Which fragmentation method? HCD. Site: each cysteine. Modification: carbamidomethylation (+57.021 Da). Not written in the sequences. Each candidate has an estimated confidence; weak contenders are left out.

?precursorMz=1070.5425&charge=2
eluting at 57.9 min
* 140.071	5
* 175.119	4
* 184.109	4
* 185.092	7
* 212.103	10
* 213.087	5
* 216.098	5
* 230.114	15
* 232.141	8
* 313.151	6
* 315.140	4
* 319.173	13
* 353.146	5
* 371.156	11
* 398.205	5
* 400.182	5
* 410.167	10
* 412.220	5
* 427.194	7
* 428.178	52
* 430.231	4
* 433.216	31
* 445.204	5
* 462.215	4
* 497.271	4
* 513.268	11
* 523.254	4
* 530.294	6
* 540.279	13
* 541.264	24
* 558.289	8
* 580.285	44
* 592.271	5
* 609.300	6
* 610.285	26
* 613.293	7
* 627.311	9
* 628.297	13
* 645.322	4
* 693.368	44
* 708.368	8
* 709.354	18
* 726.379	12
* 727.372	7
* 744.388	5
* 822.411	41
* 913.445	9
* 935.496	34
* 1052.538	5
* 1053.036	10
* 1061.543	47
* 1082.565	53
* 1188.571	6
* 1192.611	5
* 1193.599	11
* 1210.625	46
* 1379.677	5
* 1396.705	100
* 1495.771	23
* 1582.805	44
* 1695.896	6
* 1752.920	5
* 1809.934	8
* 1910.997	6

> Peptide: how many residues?
Residues: 19.

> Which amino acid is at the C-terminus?
Arginine, written R.

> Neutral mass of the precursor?
Computed: 2139.070 Da. Method: (m/z − 1.00728) × 2.

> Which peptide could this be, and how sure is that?
QTTGGLSVWQFLELFNSGR - 99%

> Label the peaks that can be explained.
175.119  y1
212.103  b2-H2O
213.087  b2-NH3
216.098  internal-TGG
230.114  b2
232.141  y2
313.151  b3-H2O
319.173  y3
371.156  b4-NH3
427.194  b5-H2O
428.178  b5-NH3
433.216  y4
445.204  b5
462.215  internal-WQF
530.294  a6
540.279  b6-H2O
541.264  b6-NH3
558.289  b6
580.285  y5
627.311  b7-H2O
628.297  b7-NH3
645.322  b7
693.368  y6
726.379  b8-H2O
744.388  b8
822.411  y7
913.445  b9-NH3
935.496  y8
1061.543  parent-H2O++
1082.565  y9
1188.571  b11-NH3
1192.611  y10-H2O
1193.599  y10-NH3
1210.625  y10
1379.677  y11-NH3
1396.705  y11
1495.771  y12
1582.805  y13
1695.896  y14
1752.920  y15
1809.934  y16

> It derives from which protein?
Differentially expressed in FDCP 6 homolog (DEF6, Q9H4E7), residues 174 to 192.

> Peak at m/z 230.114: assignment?
mz=230.114; ion=b2; description=the first 2 residues (QT), charge 1+